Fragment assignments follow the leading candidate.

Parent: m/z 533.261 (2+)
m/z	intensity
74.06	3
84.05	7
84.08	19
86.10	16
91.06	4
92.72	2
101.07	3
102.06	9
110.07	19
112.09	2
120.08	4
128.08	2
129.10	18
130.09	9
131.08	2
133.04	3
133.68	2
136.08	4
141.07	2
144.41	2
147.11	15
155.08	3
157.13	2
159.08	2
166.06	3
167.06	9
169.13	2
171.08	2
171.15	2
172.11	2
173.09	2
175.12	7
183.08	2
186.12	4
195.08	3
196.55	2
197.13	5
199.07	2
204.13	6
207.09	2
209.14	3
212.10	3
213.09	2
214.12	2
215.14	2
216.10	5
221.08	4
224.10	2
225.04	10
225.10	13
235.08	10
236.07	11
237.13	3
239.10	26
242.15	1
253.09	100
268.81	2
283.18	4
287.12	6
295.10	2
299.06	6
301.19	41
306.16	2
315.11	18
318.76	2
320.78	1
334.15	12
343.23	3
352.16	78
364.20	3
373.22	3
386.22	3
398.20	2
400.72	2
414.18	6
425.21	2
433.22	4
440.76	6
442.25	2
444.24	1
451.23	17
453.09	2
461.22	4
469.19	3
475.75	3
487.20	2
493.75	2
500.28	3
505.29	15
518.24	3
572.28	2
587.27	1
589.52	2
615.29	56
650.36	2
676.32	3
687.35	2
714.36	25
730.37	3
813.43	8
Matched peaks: 147.11: y1 +K, 204.13: y2 +G, 301.19: y3 +P, 461.22: y4 +C[Carbamidomethyl], 518.24: y5 +G, 615.29: y6 +P, 714.36: y7 +V, 813.43: y8 +V, 475.75: y9++ +H, 253.09: b2 +DH, 352.16: b3 +V, 451.23: b4 +V, 129.10: y1-H2O, 130.09: y1-NH3, 186.12: y2-H2O, 283.18: y3-H2O, 235.08: b2-H2O, 334.15: b3-H2O, 433.22: b4-H2O, 225.10: a2, 155.08: PG internal, 169.13: VP-CO internal, 197.13: VP internal, 209.14: HV-CO internal, 237.13: HV internal, 315.11: PGC[Carbamidomethyl] internal, 414.18: VPGC[Carbamidomethyl] internal, 469.19: PGC[Carbamidomethyl]PG internal, 84.08: immonium K-NH3, 110.07: immonium H, 133.04: immonium C(cam)
Proposed sequence: DHVVPGC[Carbamidomethyl]PGK (secure)
PTMs: carbamidomethylation on C7
Formula: C45H72N14O14S
Monoisotopic mass: 1064.5073 Da
Backbone bonds with an ion: 9 of 9
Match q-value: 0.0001
Protein: Triokinase/FMN cyclase (TKFC, A0A671VJH6)
Protein positions: 422-431
Measured neutral mass: 1064.507 Da
Order taken from the database: none

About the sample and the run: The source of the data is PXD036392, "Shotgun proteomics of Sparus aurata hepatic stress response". Species: Sparus aurata. The peptides result from digestion with trypsin. The measurements were made on Q Exactive.